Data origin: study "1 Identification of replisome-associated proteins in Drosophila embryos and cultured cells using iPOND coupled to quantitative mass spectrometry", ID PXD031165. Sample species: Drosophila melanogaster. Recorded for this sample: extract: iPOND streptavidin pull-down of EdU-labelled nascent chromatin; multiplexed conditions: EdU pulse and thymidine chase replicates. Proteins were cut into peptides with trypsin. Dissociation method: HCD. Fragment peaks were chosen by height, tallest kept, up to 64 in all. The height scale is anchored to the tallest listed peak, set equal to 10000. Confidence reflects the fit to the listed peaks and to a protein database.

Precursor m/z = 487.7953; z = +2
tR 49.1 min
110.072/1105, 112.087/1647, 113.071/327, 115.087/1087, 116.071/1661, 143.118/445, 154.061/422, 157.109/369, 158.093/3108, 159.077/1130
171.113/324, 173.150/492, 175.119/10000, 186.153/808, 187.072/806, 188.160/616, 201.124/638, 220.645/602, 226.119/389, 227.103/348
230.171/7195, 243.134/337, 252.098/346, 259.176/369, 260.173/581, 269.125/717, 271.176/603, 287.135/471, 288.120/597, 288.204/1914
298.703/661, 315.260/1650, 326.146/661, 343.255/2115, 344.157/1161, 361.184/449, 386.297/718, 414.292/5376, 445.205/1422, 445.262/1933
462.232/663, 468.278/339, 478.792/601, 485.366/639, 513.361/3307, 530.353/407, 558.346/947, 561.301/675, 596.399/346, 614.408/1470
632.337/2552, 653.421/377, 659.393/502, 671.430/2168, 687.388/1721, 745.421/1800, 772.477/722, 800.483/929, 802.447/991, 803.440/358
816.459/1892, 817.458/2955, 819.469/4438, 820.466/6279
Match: [TMT6plex]-LAVTGER - 0.99
Intensity explained: 57%
Protein's organism: Drosophila melanogaster
Measured neutral mass: 973.576 Da
Peak labels:
* 175.119 = y1
* 230.171 = cleaved tag
* 414.292 = b2
* 513.361 = b3
* 158.093 = y1-NH3
* 632.337 = y6
* 671.430 = b5
* 343.255 = b1
* 315.260 = a1
* 112.087 = imm. R-NH3
* 614.408 = b4
* 445.205 = y4-NH3
* 344.157 = y3-NH3
* 159.077 = int. TG
* 187.072 = int. GE
* 386.297 = a2
* 561.301 = y5
* 462.232 = y4
* 485.366 = a3
* 201.124 = int. VT
* 478.792 = precursor-H2O^2
* 288.120 = int. TGE
* 287.135 = y2-NH3
* 361.184 = y3
* 143.118 = int. AV-CO
* 653.421 = b5-H2O
* 157.109 = y1-H2O
* 596.399 = b4-H2O
* 171.113 = int. AV